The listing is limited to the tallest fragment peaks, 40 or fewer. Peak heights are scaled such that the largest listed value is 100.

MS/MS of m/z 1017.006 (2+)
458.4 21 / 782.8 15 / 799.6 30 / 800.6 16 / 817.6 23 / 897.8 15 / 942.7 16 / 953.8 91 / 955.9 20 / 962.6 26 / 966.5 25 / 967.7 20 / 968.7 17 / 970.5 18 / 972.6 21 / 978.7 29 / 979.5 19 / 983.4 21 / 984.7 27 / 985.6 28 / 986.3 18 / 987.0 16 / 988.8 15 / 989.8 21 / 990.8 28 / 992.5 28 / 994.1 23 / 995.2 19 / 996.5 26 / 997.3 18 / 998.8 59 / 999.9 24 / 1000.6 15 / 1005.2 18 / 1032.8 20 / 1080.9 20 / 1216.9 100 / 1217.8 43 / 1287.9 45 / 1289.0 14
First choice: ALNM[+15.9949]ATQAPSGSQSSQPTIK
Match probability: 60%
Assigned peaks:
458.4 21 [y4] / 782.8 15 [?] / 799.6 30 [b8-H2O] / 800.6 16 [?] / 817.6 23 [b8] / 897.8 15 [b9-NH3] / 942.7 16 [?] / 953.8 91 [?] / 955.9 20 [?] / 962.6 26 [?] / 966.5 25 [?] / 967.7 20 [?] / 968.7 17 [?] / 970.5 18 [?] / 972.6 21 [?] / 978.7 29 [?] / 979.5 19 [?] / 983.4 21 [?] / 984.7 27 [b10-NH3] / 985.6 28 [?] / 986.3 18 [?] / 987.0 16 [?] / 988.8 15 [?] / 989.8 21 [?] / 990.8 28 [?] / 992.5 28 [?] / 994.1 23 [?] / 995.2 19 [?] / 996.5 26 [?] / 997.3 18 [?] / 998.8 59 [?] / 999.9 24 [?] / 1000.6 15 [?] / 1005.2 18 [?] / 1032.8 20 [y10] / 1080.9 20 [?] / 1216.9 100 [y12] / 1217.8 43 [y12 M+1] / 1287.9 45 [y13] / 1289.0 14 [y13 M+1]

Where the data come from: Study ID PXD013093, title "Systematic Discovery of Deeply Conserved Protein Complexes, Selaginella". organism=Selaginella moellendorffii. Sample details: run type: fraction series; material: green tissue; extract: native protein extract, size exclusion chromatography; fraction: SEC fraction 05. Digest: trypsin. Instrument used: Orbitrap Fusion Lumos. Low-resolution MS/MS; allow 0.5 m/z on fragment masses.